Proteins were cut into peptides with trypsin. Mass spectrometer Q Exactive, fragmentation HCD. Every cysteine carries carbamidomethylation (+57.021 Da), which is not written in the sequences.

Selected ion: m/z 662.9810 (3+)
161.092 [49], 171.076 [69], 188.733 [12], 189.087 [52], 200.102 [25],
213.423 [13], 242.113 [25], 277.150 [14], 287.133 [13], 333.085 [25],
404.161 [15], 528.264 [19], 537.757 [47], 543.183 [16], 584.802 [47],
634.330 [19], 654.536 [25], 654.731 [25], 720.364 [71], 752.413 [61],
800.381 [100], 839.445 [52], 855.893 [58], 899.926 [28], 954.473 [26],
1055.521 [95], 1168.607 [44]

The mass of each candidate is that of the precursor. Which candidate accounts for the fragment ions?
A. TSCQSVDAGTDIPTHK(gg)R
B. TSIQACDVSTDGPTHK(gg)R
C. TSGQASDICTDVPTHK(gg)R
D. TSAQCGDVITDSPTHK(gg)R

The answer is D. The b and y ions that match come to 3 for A, 3 for B, 3 for C and 11 for D.

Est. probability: 99%
Peak assignments: 800.381 [y13++], 1055.521 [y8], 720.364 [y12++], 171.076 [b2-H2O], 752.413 [y5], 855.893 [y14-NH3++], 839.445 [y6], 189.087 [b2], 161.092 [a2], 584.802 [y9++], 1168.607 [y9], 899.926 [y15++], 954.473 [y7], 200.102 [internal-AQ], 242.113 [b3-H2O], 333.085 [internal-CGD], 528.264 [y8++], 287.133 [internal-SAQ]